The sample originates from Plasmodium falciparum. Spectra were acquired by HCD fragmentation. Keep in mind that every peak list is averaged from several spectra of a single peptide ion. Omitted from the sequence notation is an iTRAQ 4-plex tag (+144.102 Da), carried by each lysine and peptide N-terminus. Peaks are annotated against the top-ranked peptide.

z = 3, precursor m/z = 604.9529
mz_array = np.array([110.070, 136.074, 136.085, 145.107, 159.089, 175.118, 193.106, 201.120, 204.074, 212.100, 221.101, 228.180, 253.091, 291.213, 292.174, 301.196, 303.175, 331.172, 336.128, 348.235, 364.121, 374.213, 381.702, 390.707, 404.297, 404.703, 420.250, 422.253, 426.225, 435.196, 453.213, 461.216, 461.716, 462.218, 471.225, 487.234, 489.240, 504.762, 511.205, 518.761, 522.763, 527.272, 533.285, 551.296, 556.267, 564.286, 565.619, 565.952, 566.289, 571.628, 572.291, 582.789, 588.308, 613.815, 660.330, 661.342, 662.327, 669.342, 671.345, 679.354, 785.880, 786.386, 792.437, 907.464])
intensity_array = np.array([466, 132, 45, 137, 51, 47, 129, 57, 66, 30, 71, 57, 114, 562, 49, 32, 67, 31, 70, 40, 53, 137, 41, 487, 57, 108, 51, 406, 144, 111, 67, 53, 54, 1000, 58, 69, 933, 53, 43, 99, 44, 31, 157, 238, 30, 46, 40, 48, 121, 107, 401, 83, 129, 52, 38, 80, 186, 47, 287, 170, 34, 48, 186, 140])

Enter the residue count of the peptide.
The peptide has 13 residues.

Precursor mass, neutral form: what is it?
A neutral mass of 1811.837 Da follows from (m/z − 1.00728) × 3.

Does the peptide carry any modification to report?
Yes, the peptide bears phosphorylation on T6.

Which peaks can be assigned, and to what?
immonium H	110.070
intact tag	145.107
internal HD	253.091
y1	291.213
b2	303.175
y4-18^2+	331.172
b3	374.213
b7-98^2+	404.703
y2	422.253
b8-98^2+	462.218
b4-18	471.225
b4	489.240
b8^2+	511.205
b9-98^2+	518.761
y7^2+	522.763
y3-18	533.285
y3	551.296
y8-98^2+	564.286
p-98^3+	572.291
b10-98^2+	582.789
b5	588.308
y9-98^2+	613.815
y4-18	661.342
y4-17	662.327
b6-98	671.345
y4	679.354
y5	792.437
y6	907.464

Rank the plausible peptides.
  GTADVT[+79.9663]HDLQEMK (0.99)

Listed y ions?
y1, y2, y3, y4, y5, y6 and y7.